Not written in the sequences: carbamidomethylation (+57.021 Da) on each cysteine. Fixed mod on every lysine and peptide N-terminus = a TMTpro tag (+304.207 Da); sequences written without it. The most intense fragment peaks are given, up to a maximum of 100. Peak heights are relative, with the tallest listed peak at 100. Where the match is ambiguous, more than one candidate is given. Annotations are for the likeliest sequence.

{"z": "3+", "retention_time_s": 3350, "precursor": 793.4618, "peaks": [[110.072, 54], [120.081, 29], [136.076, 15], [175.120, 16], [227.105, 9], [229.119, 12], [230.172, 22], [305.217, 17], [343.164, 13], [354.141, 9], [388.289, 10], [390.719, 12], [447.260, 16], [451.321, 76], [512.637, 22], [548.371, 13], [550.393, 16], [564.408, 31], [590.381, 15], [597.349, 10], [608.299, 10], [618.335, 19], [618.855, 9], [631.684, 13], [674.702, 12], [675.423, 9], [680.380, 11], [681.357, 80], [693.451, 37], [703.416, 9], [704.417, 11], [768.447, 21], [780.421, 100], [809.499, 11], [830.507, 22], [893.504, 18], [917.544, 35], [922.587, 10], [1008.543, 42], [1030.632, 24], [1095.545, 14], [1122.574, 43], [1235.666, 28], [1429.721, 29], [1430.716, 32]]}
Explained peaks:
y1	451.32
y2	564.41
y3	693.45
y4	830.51
y5	917.54
y6	1030.63
b3	681.36
b4	780.42
b5	893.50
b6	1008.54
b7	1122.57
b8	1235.67
internal-ID	229.12
internal-IDN	343.16
internal-SHE	354.14
H immonium	110.07
F immonium	120.08
cleaved tag	305.22
Top hit: NFDVIDNLIISHELK - 99%
Intensity explained: 63%
Cleavages seen: 12 of 14
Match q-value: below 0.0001
Protein match: Plexin-C1 (Plxnc1, Q9QZC2)
Location: 780-794
Species: Mus musculus
Measured neutral mass: 2377.364 Da
Order taken from the database: N1-D3

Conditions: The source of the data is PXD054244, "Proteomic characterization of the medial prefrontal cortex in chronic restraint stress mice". Organism of origin: Mus musculus. Medial prefrontal cortex lysed in SDS buffer with protease inhibitors, reduced with DTT, alkylated with iodoacetamide, acetone precipitated, digested, TMT labelled; LC-MS/MS on Orbitrap Fusion Lumos. Digestion: trypsin. Measured on Orbitrap Fusion Lumos.